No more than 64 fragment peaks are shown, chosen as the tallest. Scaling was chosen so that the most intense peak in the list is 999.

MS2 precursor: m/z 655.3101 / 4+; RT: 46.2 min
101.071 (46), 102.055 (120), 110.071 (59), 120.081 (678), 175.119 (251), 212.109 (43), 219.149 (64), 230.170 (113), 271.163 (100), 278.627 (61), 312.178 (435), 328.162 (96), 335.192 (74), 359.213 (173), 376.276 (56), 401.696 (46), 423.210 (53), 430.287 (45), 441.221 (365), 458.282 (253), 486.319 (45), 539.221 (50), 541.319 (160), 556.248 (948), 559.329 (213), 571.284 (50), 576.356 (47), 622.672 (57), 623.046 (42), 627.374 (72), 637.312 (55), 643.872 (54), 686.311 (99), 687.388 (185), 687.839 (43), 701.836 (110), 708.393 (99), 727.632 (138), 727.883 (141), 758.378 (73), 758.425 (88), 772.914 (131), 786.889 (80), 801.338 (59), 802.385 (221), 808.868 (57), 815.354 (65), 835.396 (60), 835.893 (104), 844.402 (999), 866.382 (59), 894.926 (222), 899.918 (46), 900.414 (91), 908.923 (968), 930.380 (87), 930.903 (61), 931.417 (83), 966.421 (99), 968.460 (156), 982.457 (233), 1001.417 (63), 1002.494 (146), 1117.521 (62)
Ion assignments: 101.071 imm(Q); 102.055 imm(E); 110.071 imm(H); 120.081 imm(F); 175.119 y1; 212.109 y3-18^2; 230.170 whole tag; 278.627 y4^2; 312.178 y2; 328.162 y5^2; 359.213 b1; 401.696 y6^2; 423.210 y3-18; 430.287 a2; 441.221 y3; 458.282 b2; 539.221 y4-17; 541.319 b3-18; 556.248 y4; 559.329 b3; 637.312 b9^2; 687.388 b4; 701.836 b10^2; 758.378 b11^2; 758.425 b5; 786.889 b12^2; 802.385 y6; 808.868 y13^2; 835.396 b13-18^2; 835.893 b13-17^2; 844.402 b13^2; 866.382 y14^2; 899.918 b14-18^2; 900.414 b14-17^2; 908.923 b14^2; 930.903 y15^2; 966.421 y16^2; 982.457 b15^2; 1002.494 b7; 1117.521 b8
First choice: [+229.1629]-EVTQAEDDRELGDEFVDEHR (99%)
Mods: a TMT 6/10/11-plex tag on the N-terminus | Chemical formula: C106[13C]4H169N30[15N]O43 | Calculated mass: 2617.2095 Da | Mass error: +0.7 ppm | Share of listed intensity explained: 80% | Precursor neutral mass: 2617.211 Da

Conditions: Taxonomy: Mus musculus. Recorded for this sample: strain: C57BL/6J; material: quadriceps muscle; extract: TiO2 phosphopeptide enrichment (acetyl-lysine flow-through); sex: male; mixed groups: young, aged, aged + Corylin, pooled reference. Digestion: trypsin. The mass spectrometer used for acquisition was Orbitrap Fusion Lumos.